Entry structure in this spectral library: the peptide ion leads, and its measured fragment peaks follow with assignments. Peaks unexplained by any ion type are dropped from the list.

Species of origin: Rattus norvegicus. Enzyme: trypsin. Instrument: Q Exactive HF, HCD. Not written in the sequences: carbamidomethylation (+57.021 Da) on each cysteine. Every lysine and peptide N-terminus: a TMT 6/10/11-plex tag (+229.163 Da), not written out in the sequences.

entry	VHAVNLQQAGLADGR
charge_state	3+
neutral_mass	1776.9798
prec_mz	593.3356
m/z, intensidad, asignación
101.071, 166, Q immonium
110.072, 460, H immonium
112.087, 110, R-NH3 immonium
158.092, 199, y1-NH3+
175.119, 1000, y1+
230.171, 529, whole tag
232.140, 467, y2+
233.652, 194, b2++
269.170, 165, b3++
318.707, 144, b4++
375.726, 643, b5++
418.204, 163, y4+
432.269, 135, b6++
466.299, 206, b2+
537.333, 258, b3+
587.326, 109, precursor-H2O+++
588.310, 393, y6+
659.343, 422, y7+
750.444, 153, b5+
770.387, 93, y8-NH3+
787.408, 302, y8+
915.457, 121, y9+
1028.536, 81, y10+
1029.548, 92, y10+ iso1
Confidence in the match: 0.99